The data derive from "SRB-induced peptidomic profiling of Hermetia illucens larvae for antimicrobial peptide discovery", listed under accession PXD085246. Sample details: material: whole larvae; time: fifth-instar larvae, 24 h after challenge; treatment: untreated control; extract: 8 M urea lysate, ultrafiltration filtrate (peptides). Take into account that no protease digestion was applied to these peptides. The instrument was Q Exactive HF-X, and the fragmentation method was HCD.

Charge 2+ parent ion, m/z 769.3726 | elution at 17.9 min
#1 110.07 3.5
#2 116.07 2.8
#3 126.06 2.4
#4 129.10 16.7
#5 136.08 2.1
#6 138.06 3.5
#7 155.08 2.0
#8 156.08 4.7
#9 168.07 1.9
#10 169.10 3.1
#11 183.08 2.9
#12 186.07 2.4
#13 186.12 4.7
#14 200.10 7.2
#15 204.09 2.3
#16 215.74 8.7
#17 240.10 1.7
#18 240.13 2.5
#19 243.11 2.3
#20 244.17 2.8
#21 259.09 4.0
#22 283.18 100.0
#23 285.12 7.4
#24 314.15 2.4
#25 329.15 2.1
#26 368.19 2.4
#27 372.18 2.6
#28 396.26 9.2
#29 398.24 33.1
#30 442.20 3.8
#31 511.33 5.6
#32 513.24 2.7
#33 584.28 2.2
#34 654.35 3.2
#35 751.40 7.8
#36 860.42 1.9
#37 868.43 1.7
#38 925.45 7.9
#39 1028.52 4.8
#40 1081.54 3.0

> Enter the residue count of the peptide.
17 residues long.

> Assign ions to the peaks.
y1 +H: 156.08
y2 +S: 243.11
y3 +A: 314.15
y5 +GA: 442.20
y6 +A: 513.24
y7 +A: 584.28
y10 +GVQ: 868.43
y11 +G: 925.45
y13 +GV: 1081.54
b2 +AQ: 200.10
b3 +E: 329.15
b2-NH3: 183.08
immonium H: 110.07

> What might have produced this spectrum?
AQEQGVGGVQAAGAASH
Confidence: 99%